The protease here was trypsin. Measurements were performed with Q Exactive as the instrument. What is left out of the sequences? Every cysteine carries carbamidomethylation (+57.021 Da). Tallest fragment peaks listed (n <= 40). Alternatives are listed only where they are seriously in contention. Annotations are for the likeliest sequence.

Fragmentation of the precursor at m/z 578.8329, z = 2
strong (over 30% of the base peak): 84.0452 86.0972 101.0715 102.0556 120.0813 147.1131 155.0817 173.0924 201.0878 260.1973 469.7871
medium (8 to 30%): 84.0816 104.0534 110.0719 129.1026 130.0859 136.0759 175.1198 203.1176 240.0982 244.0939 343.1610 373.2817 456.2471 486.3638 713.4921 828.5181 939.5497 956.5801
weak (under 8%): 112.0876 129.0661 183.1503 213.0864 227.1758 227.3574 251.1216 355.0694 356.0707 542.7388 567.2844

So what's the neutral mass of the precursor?
From (m/z − 1.00728) × 2 we get 1155.651 Da.

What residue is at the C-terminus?
That is lysine (K).

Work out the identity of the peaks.
84.0452 immonium E-H2O | 84.0816 immonium K-NH3 | 86.0972 immonium L/I | 101.0715 immonium Q | 102.0556 immonium E | 129.1026 y1-H2O | 130.0859 y1-NH3 | 147.1131 y1 | 173.0924 a2 | 201.0878 b2 | 227.1758 int(LI) | 244.0939 int(QD) | 260.1973 y2 | 343.1610 int(DGGL) | 373.2817 y3 | 469.7871 y9-H2O++ | 486.3638 y4 | 713.4921 y7 | 828.5181 y8 | 939.5497 y9-NH3 | 956.5801 y9

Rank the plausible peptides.
AEQDGGLILLK (prob. 0.99)